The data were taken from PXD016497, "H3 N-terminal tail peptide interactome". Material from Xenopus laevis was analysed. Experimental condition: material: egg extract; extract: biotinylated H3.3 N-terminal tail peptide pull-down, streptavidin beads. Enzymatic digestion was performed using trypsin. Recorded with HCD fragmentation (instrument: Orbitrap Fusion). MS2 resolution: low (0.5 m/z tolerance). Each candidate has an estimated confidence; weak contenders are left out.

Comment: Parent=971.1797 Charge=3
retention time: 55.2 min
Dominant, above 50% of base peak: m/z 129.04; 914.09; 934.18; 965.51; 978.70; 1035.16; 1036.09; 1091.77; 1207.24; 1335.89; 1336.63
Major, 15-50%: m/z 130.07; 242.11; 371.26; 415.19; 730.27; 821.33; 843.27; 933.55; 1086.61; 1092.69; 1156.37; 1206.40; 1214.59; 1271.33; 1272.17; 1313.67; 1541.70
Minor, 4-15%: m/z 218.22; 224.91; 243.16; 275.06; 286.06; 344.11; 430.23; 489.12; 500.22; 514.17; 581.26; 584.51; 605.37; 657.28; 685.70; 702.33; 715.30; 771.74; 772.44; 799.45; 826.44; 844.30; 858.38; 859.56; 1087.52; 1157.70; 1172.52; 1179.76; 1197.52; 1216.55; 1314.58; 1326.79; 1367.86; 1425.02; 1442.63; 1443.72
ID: IKEETEIIEGEVVEVQIDRPATGTGAK 0.99
Modifications: none | Molecular formula: C125H211N33O46 | Mass error: -0.5 ppm | Matched intensity: 69% | Bond coverage: 20 of 26 | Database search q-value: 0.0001 | Neutral mass: 2910.517 Da
Interpreted peaks: y1-H2O = 129.04, y2 = 218.22, b2 = 242.11, y3 = 275.06, b3 = 371.26, y5-H2O = 415.19, b4 = 500.22, y7 = 605.37, y13(2+) = 657.28, b12(2+) = 685.70, y8 = 702.33, b6 = 730.27, y15(2+) = 771.74, y16(2+) = 821.33, b7-NH3 = 826.44, b7 = 843.27, b7+i = 844.30, y9 = 858.38, y18(2+) = 914.09, y26(3+) = 933.55, precursor-H2O(3+) = 965.51, y19(2+) = 978.70, y20(2+) = 1035.16, y11 = 1086.61, y11+i = 1087.52, y21(2+) = 1091.77, y22(2+) = 1156.37, y12-NH3 or y23-H2O(2+) = 1197.52, y23(2+) = 1206.40, y12 = 1214.59, y24(2+) = 1271.33, y13 = 1313.67, y13+i = 1314.58, y25-H2O(2+) = 1326.79, y25(2+) = 1335.89, y14 = 1442.63, y14+i = 1443.72, y15 = 1541.70